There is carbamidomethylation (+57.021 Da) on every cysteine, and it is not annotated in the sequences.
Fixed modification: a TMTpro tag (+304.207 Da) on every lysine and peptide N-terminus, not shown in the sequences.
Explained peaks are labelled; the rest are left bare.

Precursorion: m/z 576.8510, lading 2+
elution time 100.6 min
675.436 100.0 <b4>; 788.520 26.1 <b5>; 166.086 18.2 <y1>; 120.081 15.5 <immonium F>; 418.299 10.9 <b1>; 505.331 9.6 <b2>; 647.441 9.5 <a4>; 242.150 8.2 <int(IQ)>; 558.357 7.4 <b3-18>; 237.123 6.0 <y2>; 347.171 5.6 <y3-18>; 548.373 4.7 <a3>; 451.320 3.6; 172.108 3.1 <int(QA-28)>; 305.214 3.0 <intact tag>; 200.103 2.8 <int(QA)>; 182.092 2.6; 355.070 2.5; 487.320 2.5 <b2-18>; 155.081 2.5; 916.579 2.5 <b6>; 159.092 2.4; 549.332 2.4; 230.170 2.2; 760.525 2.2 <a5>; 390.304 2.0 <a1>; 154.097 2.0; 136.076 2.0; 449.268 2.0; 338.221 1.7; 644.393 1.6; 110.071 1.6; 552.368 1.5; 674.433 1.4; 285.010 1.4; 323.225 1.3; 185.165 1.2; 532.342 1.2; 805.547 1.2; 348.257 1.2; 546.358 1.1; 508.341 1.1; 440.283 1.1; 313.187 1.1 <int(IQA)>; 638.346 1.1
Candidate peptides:
#1 LSAVIQAF (99%)
Calculated mass: 1151.6875 Da | Share of listed intensity explained: 85% | Cleavage: one end was not made by the enzyme

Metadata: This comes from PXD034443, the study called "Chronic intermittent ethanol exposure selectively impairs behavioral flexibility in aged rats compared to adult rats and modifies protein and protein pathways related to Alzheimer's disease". The sample analysed here came from Rattus norvegicus. Recorded for this sample: material: hippocampus; time: young adult (8 weeks old at start); tmt mix: ethanol gavage and water gavage rats; fraction: 14. Peptides were generated by digestion with trypsin. The instrument in this experiment was Q Exactive HF.